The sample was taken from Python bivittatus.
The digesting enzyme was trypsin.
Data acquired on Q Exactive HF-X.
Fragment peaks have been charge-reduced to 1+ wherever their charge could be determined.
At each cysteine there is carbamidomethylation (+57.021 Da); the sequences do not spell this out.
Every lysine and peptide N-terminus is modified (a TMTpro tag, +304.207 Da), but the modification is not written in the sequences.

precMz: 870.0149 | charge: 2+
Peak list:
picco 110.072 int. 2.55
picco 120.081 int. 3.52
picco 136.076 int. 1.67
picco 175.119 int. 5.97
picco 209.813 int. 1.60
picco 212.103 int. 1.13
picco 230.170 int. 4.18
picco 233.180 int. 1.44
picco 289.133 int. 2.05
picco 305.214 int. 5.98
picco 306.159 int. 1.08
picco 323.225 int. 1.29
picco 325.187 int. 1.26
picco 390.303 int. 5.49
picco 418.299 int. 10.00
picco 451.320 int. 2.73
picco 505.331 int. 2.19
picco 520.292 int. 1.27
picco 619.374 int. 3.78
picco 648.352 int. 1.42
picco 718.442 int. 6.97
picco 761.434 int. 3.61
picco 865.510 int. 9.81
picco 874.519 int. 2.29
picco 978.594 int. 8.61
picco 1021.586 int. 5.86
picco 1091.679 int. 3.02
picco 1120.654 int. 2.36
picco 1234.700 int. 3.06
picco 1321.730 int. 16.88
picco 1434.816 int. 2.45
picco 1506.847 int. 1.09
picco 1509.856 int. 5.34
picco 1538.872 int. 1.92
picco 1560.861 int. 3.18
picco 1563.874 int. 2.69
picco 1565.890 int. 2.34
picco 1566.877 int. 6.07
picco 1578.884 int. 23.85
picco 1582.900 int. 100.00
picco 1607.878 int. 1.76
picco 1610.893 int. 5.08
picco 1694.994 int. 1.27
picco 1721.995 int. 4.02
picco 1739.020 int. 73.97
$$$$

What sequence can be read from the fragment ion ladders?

The precursor at m/z 870.0149 with charge 2+ has a neutral mass of 1738.015 Da.

Take water plus a proton (19.018) as the start and read the y series from the C-terminus:
y1 175.119: +156.101 = R
y2 306.159: +131.040 = M
y4 520.292: +214.133 = a gap that fits L/I + T (order open)
y5 648.352: +128.060 = Q
y6 761.434: +113.082 = L/I
y7 874.519: +113.085 = L/I
y8 1021.586: +147.067 = F
y9 1120.654: +99.068 = V
y10 1234.700: +114.046 = N
y11 1321.730: +87.030 = S
From the final y ion to the full peptide (MH+): 417.29 = L/I with the terminal +304.21

Take a proton (1.007) as the start and read the b series from the N-terminus:
b1 418.299: +417.292 = L/I with the terminal +304.21
b2 505.331: +87.032 = S
b3 619.374: +114.043 = N
b4 718.442: +99.068 = V
b5 865.510: +147.068 = F
b6 978.594: +113.084 = L/I
b7 1091.679: +113.085 = L/I

Sequence with mass gaps: LSNVFLLQ(214.133 Da)MR. Mass does not tell L from I, so L stands for either.

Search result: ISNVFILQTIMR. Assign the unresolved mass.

214.133 Da is TI, whose residues add up to 214.132.
Calculated mass 1738.014 Da; observed 1738.015 Da.

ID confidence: 0.99
Marked peaks: 1739.020 = prec; 1321.730 = y11; 418.299 = b1; 865.510 = b5; 978.594 = b6; 718.442 = b4; 305.214 = intact tag; 175.119 = y1; 1021.586 = y8; 390.303 = a1; 619.374 = b3; 761.434 = y6; 120.081 = imm F; 1234.700 = y10; 1091.679 = b7; 1120.654 = y9; 874.519 = y7; 505.331 = b2; 289.133 = y2-NH3; 648.352 = y5; 520.292 = y4; 306.159 = y2